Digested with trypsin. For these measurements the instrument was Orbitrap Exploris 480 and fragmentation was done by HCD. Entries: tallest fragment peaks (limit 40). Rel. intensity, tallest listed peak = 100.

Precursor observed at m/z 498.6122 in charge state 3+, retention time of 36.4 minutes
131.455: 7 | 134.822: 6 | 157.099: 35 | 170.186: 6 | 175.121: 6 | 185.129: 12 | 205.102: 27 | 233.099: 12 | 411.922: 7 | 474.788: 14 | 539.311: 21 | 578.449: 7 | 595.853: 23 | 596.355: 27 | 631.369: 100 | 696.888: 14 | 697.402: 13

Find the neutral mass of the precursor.
Using (m/z − 1.00728) × 3, the mass is 1492.815 Da.

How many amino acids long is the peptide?
It has 12 residues.

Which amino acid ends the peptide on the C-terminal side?
R, that is, arginine.

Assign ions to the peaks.
175.121 → y1
474.788 → y7 2+
539.311 → y8 2+
595.853 → y9 2+
631.369 → y10 2+
696.888 → y11 2+
233.099 → b2
205.102 → a2
185.129 → int. AL
596.355 → y9 2+ M+1

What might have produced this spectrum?
TMALEILEYVRR
Match confidence: 99%

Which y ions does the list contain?
y1, y7, y8, y9, y10 and y11.

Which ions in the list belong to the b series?
b2.

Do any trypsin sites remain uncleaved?
Total missed: 1 (after R11).